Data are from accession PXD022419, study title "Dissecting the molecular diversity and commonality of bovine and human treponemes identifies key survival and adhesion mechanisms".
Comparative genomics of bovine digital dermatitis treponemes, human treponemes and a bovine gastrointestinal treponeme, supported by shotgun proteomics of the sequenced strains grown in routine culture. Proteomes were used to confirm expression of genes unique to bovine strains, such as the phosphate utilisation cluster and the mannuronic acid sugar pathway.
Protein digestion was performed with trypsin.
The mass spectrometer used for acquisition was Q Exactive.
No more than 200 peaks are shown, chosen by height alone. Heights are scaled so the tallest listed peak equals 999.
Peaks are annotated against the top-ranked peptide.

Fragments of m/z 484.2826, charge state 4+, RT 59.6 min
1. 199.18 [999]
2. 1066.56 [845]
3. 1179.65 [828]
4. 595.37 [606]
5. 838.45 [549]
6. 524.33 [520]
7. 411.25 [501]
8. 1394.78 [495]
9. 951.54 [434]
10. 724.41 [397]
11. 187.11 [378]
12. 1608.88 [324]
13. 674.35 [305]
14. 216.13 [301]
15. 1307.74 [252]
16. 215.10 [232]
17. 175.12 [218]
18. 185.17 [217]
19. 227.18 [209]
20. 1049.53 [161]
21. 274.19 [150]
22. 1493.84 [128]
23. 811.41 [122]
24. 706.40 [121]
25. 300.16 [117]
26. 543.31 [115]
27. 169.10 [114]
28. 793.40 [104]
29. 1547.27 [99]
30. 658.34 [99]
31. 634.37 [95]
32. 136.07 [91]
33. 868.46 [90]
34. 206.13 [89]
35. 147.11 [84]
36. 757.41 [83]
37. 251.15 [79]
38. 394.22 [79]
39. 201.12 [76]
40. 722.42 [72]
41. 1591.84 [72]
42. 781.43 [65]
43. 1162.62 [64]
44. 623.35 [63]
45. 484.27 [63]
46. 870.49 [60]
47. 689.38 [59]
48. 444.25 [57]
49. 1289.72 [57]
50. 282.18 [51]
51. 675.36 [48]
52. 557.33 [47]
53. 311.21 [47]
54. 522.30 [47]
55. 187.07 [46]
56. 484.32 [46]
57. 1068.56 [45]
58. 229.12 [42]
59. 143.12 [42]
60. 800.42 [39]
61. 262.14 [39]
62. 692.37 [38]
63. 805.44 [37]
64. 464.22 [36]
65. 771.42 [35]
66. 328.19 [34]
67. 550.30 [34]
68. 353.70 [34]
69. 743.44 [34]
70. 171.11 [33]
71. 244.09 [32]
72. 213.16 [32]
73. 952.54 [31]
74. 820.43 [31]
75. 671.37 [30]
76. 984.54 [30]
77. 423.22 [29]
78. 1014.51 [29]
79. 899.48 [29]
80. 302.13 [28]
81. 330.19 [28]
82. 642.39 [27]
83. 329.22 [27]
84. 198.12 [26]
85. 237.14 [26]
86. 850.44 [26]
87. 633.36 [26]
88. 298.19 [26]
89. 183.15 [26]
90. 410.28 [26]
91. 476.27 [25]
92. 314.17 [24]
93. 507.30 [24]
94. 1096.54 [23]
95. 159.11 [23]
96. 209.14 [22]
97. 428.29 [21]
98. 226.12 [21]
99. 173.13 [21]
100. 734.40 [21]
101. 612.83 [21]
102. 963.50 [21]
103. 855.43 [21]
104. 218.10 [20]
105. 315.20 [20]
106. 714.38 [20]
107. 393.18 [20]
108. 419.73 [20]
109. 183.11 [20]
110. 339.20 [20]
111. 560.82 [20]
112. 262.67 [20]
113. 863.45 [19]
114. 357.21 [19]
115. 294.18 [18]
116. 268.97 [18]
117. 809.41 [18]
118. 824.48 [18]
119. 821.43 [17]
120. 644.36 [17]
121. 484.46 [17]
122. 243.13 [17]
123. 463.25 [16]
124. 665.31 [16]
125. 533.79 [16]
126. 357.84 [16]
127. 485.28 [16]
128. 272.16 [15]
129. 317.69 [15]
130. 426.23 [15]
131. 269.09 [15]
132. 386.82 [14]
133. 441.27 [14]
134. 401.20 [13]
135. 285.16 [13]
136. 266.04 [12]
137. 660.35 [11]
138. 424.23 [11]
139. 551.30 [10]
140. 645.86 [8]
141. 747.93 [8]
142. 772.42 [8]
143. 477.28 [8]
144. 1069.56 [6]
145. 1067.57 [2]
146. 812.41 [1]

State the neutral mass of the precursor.
1933.101 Da, obtained as 4 × (m/z − 1.00728).

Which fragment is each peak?
| m/z | ion |
|---|---|
| 175.12 | y1 +R |
| 274.19 | y2 +V |
| 411.25 | y3 +H |
| 206.13 | y3 2+ |
| 524.33 | y4 +L |
| 262.67 | y4 2+ |
| 595.37 | y5 +A |
| 298.19 | y5 2+ |
| 724.41 | y6 +E |
| 838.45 | y7 +N |
| 419.73 | y7 2+ |
| 951.54 | y8 +L |
| 476.27 | y8 2+ |
| 1066.56 | y9 +D |
| 533.79 | y9 2+ |
| 1179.65 | y10 +L |
| 1307.74 | y11 +K |
| 1394.78 | y12 +S |
| 1493.84 | y13 +V |
| 1608.88 | y14 +D |
| 227.18 | b2 +II |
| 441.27 | b4 +VD |
| 394.22 | y3-NH3 |
| 507.30 | y4-NH3 |
| 706.40 | y6-H2O |
| 353.70 | y6-H2O 2+ |
| 1049.53 | y9-NH3 |
| 1162.62 | y10-NH3 |
| 645.86 | y11-NH3 2+ |
| 689.38 | y12-NH3 2+ |
| 1591.84 | y14-NH3 |
| 199.18 | a2 |
| 159.11 | internal-VS-CO |
| 169.10 | internal-VS-H2O |
| 185.17 | internal-IV-CO |
| 187.11 | internal-VS |
| 198.12 | internal-SK-H2O |
| 201.12 | internal-LD-CO |
| 209.14 | internal-HV-CO |
| 213.16 | internal-IV |
| 215.10 | internal-VD |
| 216.13 | internal-SK |
| 229.12 | internal-LD |
| 237.14 | internal-HV |
| 244.09 | internal-NE |
| 251.15 | internal-LH |
| 302.13 | internal-DVS |
| 311.21 | internal-SKL-H2O |
| 314.17 | internal-VDV |
| 315.20 | internal-VSK |
| 328.19 | internal-IVD |
| 329.22 | internal-SKL |
| 357.21 | internal-KLD |
| 401.20 | internal-VDVS |
| 428.29 | internal-VSKL |
| 444.25 | internal-SKLD |
| 952.54 | y8 iso1 |
| 1067.57 | y9 iso1 |

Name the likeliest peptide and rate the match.
IIVDVSKLDLNEALHVR
Estimated confidence: 99%

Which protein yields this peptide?
Large ribosomal subunit protein bL25 (rplY, A0A0B7GS07, Treponema phagedenis), residues 143 to 159.

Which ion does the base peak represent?
The ion a2 accounts for m/z 199.18: the first 2 residues (II), charge 1+, minus CO.